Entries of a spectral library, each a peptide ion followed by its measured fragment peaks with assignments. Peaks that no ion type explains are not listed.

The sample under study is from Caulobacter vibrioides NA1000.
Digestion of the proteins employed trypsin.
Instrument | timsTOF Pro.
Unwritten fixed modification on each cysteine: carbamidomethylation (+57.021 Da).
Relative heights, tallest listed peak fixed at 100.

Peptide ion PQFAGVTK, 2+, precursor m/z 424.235
230.149=16 (y2-H2O)
248.157=21 (y2)
367.205=9 (y7-NH3^2)
373.181=13 (b3)
404.188=7 (int. QFAG)
404.246=20 (y4)
415.231=10 (precursor-H2O^2)
427.197=6 (b4-NH3)
457.278=7 (y5-H2O)
484.217=11 (b5-NH3)
622.358=100 (y6)
733.386=51 (y7-NH3)
750.415=33 (y7)
Conf.: 95%

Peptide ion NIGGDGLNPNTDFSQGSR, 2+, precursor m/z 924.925
319.174=1 (y3)
325.188=1 (int. LNP)
400.180=2 (int. DGLN)
447.234=2 (y4)
457.204=3 (b5)
514.224=4 (b6)
534.262=3 (y5)
554.755=1 (y10^2)
599.311=5 (a7)
609.295=1 (b7-H2O)
610.280=5 (b7-NH3)
627.307=6 (b7)
681.328=3 (y6)
713.354=1 (a8)
724.326=6 (b8-NH3)
741.351=11 (b8)
796.357=3 (y7)
897.396=1 (y8)
1011.441=2 (y9)
1091.489=1 (y10-NH3)
1108.498=17 (y10)
1222.542=7 (y11)
1564.699=1 (y15)
1603.696=1 (y16-H2O)
1621.721=8 (y16)
1734.787=3 (y17)
1848.839=100 (precursor)
Conf.: 99%